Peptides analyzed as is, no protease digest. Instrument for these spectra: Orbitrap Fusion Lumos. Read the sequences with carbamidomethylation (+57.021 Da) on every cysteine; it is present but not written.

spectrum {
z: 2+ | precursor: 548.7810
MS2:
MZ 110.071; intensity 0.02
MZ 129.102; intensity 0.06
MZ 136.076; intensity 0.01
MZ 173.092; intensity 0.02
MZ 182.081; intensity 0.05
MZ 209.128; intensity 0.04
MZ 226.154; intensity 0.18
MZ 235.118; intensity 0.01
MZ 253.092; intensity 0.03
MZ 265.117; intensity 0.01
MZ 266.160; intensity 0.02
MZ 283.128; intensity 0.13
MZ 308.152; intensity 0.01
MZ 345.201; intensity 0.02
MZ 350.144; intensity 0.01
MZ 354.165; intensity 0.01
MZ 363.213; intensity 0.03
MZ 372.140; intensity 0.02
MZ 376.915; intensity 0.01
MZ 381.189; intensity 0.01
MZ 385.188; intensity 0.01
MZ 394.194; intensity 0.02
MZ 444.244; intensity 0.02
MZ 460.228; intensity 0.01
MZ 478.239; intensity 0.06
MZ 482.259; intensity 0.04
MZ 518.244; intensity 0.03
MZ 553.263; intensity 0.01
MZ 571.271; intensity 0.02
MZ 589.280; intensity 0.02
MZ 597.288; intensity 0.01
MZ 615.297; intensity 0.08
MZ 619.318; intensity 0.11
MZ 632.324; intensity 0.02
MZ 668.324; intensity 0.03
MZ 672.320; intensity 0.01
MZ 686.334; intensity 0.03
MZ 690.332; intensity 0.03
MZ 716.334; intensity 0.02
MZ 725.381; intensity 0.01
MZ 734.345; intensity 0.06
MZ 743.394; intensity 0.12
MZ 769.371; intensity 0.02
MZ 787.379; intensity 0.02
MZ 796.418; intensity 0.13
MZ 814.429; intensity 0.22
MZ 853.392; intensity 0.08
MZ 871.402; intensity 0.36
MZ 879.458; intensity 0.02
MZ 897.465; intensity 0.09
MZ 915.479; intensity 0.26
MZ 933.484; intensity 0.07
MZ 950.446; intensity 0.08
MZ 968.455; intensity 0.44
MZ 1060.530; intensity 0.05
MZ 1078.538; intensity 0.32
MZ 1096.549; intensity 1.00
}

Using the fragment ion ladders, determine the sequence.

In neutral form, the 2+ precursor at m/z 548.7810 has a mass of 1095.547 Da.

y-ion series, C-terminus onward, starting at 19.018 (water plus a proton):
y1 182.081: +163.063 = Y
y2 283.128: +101.047 = T
y3 354.165: +71.037 = A
y4 482.259: +128.094 = K
y5 619.318: +137.059 = H
y6 734.345: +115.027 = D
y7 871.402: +137.057 = H
y8 968.455: +97.053 = P
Remaining mass between the last y ion and MH+: 128.10 = K

b-ion series, N-terminus onward, starting at 1.007 (a proton):
b2 226.154: +225.147 = a gap that could be K + P
b3 363.213: +137.059 = H
b4 478.239: +115.026 = D
b5 615.297: +137.058 = H
b6 743.394: +128.097 = K
b7 814.429: +71.035 = A
b8 915.479: +101.050 = T
How far from the last b ion to MH+ minus water? 163.07 = Y

The sequence assigned to this spectrum is KPHDHKATY, and its computed mass is 1095.546 Da.

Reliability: 99%
Explained peaks: precursor = 1096.55, y8 = 968.46, y7 = 871.40, b8 = 915.48, b7 = 814.43, b2 = 226.15, b7-H2O = 796.42, y2 = 283.13, b6 = 743.39, y5 = 619.32, b8-H2O = 897.47, y8-H2O = 950.45, y7-H2O = 853.39, b5 = 615.30, y6 = 734.35, b4 = 478.24, y1 = 182.08, y4 = 482.26, b2-NH3 = 209.13, b3 = 363.21, HD internal = 253.09, PHDHKA internal = 686.33, HDHK internal = 518.24, HK internal = 266.16, b3-H2O = 345.20, AT internal = 173.09, y6-H2O = 716.33, imm. H = 110.07, imm. Y = 136.08, y3 = 354.17, b4-H2O = 460.23, DHK internal = 381.19, y2-H2O = 265.12, b6-H2O = 725.38, PH internal = 235.12, b5-H2O = 597.29, PHD internal = 350.14, b5^2 = 308.15